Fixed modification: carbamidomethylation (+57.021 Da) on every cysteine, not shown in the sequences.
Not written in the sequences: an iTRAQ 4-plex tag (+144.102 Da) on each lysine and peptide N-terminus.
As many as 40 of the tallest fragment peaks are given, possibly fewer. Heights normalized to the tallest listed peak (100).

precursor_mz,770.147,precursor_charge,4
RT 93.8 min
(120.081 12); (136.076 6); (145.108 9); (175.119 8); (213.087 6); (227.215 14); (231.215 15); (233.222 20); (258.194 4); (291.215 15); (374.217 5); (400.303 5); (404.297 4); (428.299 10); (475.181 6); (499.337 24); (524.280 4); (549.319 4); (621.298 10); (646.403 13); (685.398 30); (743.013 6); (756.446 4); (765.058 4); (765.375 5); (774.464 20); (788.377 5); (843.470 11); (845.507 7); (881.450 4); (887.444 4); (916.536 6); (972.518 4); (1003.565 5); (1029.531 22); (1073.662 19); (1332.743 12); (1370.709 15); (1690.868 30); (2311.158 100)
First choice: LGIAFQAASPDFDETPMLGESAPQTALR
Probability: 0.90
Chemical formula: C133[13C]3H213N34[15N]O44S | Cleavages seen: 15 of 27 | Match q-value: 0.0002 | Neutral mass: 3076.559 Da | Residues whose order the peaks leave open: G2-I3, P10-T15, P16-L18, P23-L27
Fragment assignments: 175.119 y1, 685.398 y6, 756.446 y7, 843.470 y8, 972.518 y9, 1029.531 y10, 1370.709 y13, 258.194 b1, 428.299 b3, 499.337 b4, 646.403 b5, 774.464 b6, 845.507 b7, 916.536 b8, 1003.565 b9, 400.303 a3, 475.181 int. PDFD, 120.081 imm F, 145.108 tag ion

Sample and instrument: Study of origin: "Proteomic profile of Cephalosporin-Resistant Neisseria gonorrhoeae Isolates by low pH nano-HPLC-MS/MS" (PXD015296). Species: Neisseria gonorrhoeae. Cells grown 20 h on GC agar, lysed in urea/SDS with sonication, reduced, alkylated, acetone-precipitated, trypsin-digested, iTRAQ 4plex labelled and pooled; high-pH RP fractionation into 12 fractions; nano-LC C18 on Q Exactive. Conditions of this sample: material: cells; medium: GC agar; time: 20 h growth; extract: whole-cell lysate, tryptic peptides; itraq channels: reference strain ATCC 49226 (114) and three cephalosporin-resistant clinical isolates (115, 116, 117). The sample was digested using trypsin. Note that the instrument was Q Exactive.